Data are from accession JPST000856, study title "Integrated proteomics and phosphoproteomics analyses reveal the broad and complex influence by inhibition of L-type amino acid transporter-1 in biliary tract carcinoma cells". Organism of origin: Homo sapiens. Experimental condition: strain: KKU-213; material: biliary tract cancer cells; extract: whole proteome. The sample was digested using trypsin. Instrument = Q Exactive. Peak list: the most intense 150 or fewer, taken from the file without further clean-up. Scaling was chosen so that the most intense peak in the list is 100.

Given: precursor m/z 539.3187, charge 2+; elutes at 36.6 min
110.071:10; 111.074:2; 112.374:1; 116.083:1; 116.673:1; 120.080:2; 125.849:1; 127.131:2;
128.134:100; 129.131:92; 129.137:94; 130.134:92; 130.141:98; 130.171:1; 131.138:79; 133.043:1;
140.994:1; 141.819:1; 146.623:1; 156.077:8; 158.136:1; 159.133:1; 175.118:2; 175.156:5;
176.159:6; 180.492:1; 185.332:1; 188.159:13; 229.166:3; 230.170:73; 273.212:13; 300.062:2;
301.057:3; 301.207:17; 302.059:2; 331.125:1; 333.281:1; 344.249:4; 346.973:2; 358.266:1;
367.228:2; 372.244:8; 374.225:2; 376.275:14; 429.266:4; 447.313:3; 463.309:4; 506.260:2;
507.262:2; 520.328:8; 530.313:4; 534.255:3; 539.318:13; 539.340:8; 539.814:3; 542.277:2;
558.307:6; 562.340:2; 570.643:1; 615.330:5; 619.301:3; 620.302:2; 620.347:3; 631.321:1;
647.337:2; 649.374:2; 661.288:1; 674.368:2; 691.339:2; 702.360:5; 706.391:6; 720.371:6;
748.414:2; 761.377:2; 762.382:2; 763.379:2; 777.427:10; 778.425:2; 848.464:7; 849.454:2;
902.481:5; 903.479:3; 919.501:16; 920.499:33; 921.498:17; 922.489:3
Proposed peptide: [TMT6plex]-AAGEGSK[TMT6plex]
Confidence: 0.99
Mods: a TMT 6/10/11-plex tag on the N-terminus and a TMT 6/10/11-plex tag on K7; Mass error: -0.3 ppm; Bond coverage: 6 of 6; Source protein: Ribosome biogenesis protein BMS1 homolog (BMS1, Q14692); Position in protein: 542-548; Organism: Homo sapiens; Order not shown by the fragments: none
Fragment matches: tag reporter (127.131), tag reporter (128.134), tag reporter (129.131), tag reporter (129.137), tag reporter (130.134), tag reporter (130.141), tag reporter (131.138), whole tag (230.170), a1 (273.212), b1 (301.207), GEGS internal (331.125), a2 (344.249), y1-18 (358.266), b2 (372.244), y1 (376.275), b3 (429.266), y2 (463.309), y3 (520.328), precursor-18^2 (530.313), precursor^2 (539.318), b4 (558.307), b5 (615.330), y4 (649.374), a6 (674.368), b6 (702.360), y5 (706.391), y6 (777.427), y6 iso1 (778.425)